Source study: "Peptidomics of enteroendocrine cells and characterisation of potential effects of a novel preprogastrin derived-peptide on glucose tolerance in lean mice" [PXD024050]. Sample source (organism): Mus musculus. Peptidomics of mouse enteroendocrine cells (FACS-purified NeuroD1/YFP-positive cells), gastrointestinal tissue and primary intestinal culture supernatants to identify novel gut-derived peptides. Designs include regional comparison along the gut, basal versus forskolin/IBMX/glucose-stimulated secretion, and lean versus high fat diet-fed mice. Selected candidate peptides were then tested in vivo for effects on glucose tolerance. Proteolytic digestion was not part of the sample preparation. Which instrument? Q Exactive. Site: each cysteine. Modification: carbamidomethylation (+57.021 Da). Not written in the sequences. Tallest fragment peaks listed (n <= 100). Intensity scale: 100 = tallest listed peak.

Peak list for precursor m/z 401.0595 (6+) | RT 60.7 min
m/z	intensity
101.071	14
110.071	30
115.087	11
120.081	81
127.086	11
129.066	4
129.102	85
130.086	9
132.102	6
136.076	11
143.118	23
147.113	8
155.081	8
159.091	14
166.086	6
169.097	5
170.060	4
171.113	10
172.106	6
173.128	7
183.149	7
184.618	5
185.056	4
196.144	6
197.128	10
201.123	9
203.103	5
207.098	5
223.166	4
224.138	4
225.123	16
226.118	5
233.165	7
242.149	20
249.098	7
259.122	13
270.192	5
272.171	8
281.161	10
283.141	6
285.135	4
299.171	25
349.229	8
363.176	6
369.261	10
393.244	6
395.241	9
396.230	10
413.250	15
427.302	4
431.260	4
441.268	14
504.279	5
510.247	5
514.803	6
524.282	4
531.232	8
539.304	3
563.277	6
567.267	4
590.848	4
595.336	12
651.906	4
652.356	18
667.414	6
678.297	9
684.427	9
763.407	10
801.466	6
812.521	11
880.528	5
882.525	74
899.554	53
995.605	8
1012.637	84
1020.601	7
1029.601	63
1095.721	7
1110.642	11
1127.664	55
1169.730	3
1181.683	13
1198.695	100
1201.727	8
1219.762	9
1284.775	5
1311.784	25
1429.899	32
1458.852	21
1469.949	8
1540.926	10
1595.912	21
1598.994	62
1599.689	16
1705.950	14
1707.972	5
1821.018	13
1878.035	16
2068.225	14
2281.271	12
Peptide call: QLGPQGPQHFIADLSKKQRPR
Chance of being right: 99%
Formula: C106H173N35O29
Calculated mass: 2400.3138 Da
Precursor error: -0.2 ppm
Share of listed intensity explained: 55%
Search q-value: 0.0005
Protein match: Gastrin (Gast, P48757)
Position in protein: 59-79
Organism: Mus musculus
Explained peaks: 272.17 = y2 +PR; 684.43 = y5 +KQR; 812.52 = y6 +K; 899.55 = y7 +S; 1012.64 = y8 +L; 1127.66 = y9 +D; 1198.70 = y10 +A; 1311.78 = y11 +I; 1458.85 = y12 +F; 1595.91 = y13 +H; 1821.02 = y15 +PQ; 1878.04 = y16 +G; 242.15 = b2 +QL; 299.17 = b3 +G; 524.28 = b5 +PQ; 539.30 = y4-NH3; 882.53 = y7-NH3; 995.61 = y8-NH3; 1110.64 = y9-NH3; 1181.68 = y10-NH3; 590.85 = y10-H2O++; 1705.95 = y14-H2O; 224.14 = b2-H2O; 225.12 = b2-NH3; 281.16 = b3-H2O; 101.07 = a1; 127.09 = int GP-CO; 143.12 = int LG-CO; 155.08 = int GP; 171.11 = int LG; 173.13 = int LS-CO; 201.12 = int LS; 226.12 = int PQ; 283.14 = int GPQ; 285.14 = int HF; 363.18 = int PQH; 510.25 = int PQHF; 110.07 = Imm-H; 120.08 = Imm-F